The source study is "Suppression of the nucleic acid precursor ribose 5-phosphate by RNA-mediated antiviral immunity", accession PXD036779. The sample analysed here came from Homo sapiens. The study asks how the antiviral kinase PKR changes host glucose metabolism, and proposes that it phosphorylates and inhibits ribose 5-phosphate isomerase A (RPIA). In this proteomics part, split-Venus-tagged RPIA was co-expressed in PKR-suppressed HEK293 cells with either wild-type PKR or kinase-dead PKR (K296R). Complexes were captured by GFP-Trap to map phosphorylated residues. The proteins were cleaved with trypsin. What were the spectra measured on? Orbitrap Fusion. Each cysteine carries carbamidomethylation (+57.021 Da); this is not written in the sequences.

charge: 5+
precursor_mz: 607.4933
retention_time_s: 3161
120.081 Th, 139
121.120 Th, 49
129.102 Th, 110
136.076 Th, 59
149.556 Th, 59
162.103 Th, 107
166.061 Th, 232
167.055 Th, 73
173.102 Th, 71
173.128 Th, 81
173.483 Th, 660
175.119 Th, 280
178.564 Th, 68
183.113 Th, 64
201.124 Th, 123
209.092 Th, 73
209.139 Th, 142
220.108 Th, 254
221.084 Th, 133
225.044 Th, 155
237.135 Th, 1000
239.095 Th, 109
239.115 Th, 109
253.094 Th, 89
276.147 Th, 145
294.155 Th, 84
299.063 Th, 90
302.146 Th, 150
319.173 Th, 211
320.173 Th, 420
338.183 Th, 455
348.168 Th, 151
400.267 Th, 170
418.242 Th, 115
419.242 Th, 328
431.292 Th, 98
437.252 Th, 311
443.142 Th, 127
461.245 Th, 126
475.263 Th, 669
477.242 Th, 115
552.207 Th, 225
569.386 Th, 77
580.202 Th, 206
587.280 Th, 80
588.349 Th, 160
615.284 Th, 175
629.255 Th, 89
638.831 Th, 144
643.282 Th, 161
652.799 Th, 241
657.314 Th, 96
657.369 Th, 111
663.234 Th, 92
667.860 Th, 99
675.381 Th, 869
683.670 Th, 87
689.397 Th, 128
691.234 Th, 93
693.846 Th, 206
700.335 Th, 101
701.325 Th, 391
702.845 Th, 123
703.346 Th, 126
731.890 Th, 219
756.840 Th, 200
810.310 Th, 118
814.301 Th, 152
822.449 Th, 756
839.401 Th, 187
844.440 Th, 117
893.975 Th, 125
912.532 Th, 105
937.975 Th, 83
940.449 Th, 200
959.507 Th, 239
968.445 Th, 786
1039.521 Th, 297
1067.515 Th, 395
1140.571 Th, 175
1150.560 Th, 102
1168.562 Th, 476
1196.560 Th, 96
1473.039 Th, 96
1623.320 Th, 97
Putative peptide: VHTVPLDARDGNEVEPDDDHFSIGVGSR
Confidence in the match: very high, 99%
PTMs: none
Monoisotopic mass: 3032.4224 Da
Mass error: +2.5 ppm
Matched intensity: 49%
Backbone bonds with an ion: 14 of 27
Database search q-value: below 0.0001
Protein match: RISC-loading complex subunit TARBP2 (TARBP2, Q15633)
Neutral mass: 3032.430 Da
Stretches of unproven order: V1-H2, P5-E13, V14-E15, G26-S27
Peaks accounted for:
| m/z | ion |
|---|---|
| 237.135 | b2 |
| 675.381 | y7 |
| 822.449 | y8 |
| 475.263 | y5 |
| 338.183 | b3 |
| 320.173 | b3-H2O |
| 701.325 | y13++ |
| 419.242 | b4-H2O |
| 437.252 | b4 |
| 175.119 | y1 |
| 652.799 | y12++ |
| 959.507 | y9 |
| 319.173 | y3 |
| 693.846 | b13-H2O++ |
| 580.202 | internal PDDDH |
| 756.840 | y14-H2O++ |
| 588.349 | y6 |
| 302.146 | y3-NH3 |
| 209.139 | a2 |
| 120.081 | immonium F |
| 443.142 | internal PDDD |
| 703.346 | b13++ 13C |
| 201.124 | internal TV |
| 702.845 | b13++ |
| 418.242 | y4 |
| 657.369 | y7-H2O |
| 239.115 | internal HT |
| 253.094 | internal DH |
| 173.128 | internal TV-CO |
| 183.113 | internal TV-H2O |